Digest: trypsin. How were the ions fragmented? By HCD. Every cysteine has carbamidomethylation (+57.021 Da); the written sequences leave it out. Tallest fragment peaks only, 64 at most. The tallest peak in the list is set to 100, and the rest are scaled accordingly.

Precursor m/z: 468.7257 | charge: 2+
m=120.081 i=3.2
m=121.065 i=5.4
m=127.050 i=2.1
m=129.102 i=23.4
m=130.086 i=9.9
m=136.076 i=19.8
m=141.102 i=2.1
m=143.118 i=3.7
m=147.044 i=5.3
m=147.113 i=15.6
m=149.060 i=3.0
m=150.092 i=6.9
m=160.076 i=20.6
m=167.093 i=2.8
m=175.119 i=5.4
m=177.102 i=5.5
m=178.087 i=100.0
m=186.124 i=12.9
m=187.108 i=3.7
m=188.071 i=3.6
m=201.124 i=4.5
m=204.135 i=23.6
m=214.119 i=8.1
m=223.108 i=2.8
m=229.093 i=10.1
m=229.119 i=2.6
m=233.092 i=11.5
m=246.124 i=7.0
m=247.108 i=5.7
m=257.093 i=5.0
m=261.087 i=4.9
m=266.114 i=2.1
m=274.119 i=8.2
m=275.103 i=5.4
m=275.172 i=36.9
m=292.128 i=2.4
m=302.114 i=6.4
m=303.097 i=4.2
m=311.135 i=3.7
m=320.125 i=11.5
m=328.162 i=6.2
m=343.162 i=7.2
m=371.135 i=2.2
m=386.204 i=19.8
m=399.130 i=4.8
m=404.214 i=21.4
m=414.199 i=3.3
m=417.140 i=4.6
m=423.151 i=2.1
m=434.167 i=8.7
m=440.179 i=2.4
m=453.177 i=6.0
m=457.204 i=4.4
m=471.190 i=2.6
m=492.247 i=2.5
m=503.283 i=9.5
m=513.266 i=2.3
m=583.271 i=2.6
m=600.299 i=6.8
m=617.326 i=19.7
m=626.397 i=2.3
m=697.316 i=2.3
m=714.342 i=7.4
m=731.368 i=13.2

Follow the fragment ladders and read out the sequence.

The precursor is at m/z 468.7257, its charge is 2+, and its neutral mass is 935.437 Da.

y-ion ladder, read starting at the C-terminus, from H2O plus a proton (19.018):
y1 147.113: +128.095 = K
y2 204.135: +57.022 = G
y3 275.172: +71.037 = A
y4 404.214: +129.042 = E
y5 503.283: +99.069 = V
y6 617.326: +114.043 = N
y7 731.368: +114.042 = N
From the final y ion to the whole peptide (MH+): 205.08 = Y with the terminal +42.01

b ions, from the N-terminus, starting at a proton (1.007):
b? 320.125: +319.118 = unidentified residues
b? 434.167: +114.042 = N

The sequence assigned to this spectrum is [Acetyl]-YNNVEAGK, and its computed mass is 935.435 Da.

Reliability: firm
Matched peaks:
ion	m/z
y_1	147.113
y_2	204.135
y_3	275.172
y_4	404.214
y_5	503.283
y_6	617.326
y_7	731.368
b_2	320.125
b_3	434.167
y_1-H2O	129.102
y_1-NH3	130.086
y_2-H2O	186.124
y_2-NH3	187.108
y_4-H2O	386.204
y_6-NH3	600.299
y_7-NH3	714.342
b_2-H2O	302.114
b_2-NH3	303.097
b_3-NH3	417.140
a_1	178.087
a_2	292.128
internal VE-CO	201.124
internal NV	214.119
internal NN	229.093
internal VE	229.119
internal NNV	328.162
internal NVE	343.162
internal NVEA	414.199
internal NNVE	457.204
immonium Y	136.076